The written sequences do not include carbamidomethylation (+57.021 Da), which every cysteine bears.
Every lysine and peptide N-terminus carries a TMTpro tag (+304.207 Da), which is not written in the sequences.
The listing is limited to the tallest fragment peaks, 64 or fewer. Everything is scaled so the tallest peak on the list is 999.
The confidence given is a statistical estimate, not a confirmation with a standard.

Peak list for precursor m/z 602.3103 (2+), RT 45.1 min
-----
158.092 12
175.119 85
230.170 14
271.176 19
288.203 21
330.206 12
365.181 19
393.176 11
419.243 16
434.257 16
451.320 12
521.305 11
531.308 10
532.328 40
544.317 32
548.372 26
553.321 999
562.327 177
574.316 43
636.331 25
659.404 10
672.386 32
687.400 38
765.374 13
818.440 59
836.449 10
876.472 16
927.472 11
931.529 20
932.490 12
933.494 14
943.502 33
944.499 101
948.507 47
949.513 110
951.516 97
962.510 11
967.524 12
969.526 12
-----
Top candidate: EGT(ph)LMIR
Assignment confidence: 0.99
Lower-ranked matches: none
Mods: phosphorylation on T3 | Formula: C42[13C]7H88N11[15N]2O17PS | Theoretical neutral mass: 1202.6055 Da | Mass error: +0.5 ppm | Bond coverage: 5 of 6 | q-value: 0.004 | From protein: TRAF2 and NCK-interacting protein kinase (TNIK, Q9UKE5) | Protein positions: 900-906 | Protein's organism: Homo sapiens | Measured neutral mass: 1202.606 Da | Order taken from the database: G2-T3
Assigned peaks: 158.092 is y1-NH3, 175.119 is y1, 271.176 is y2-NH3, 288.203 is y2, 419.243 is y3, 434.257 is b1, 532.328 is y4, 553.321 is parent-H3PO4++, 574.316 is b3-H3PO4, 672.386 is y6-H3PO4, 687.400 is b4-H3PO4, 818.440 is b5-H3PO4, 931.529 is b6-H3PO4

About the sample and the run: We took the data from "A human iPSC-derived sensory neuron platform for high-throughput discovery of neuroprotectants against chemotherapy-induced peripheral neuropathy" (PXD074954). organism=Homo sapiens. SDS lysis, reduction/alkylation, methanol/chloroform precipitation, Lys-C/trypsin digestion, Fe-NTA phosphopeptide enrichment, TMTpro 18plex labelling, high-pH reversed-phase fractionation into 24 fractions, LC-MS/MS on Orbitrap Ascend. Sample conditions: run type: fraction series; extract: Fe-NTA phosphopeptide enrichment; fraction: 11. Enzyme: trypsin. Spectra from Orbitrap Ascend, fragmentation method HCD.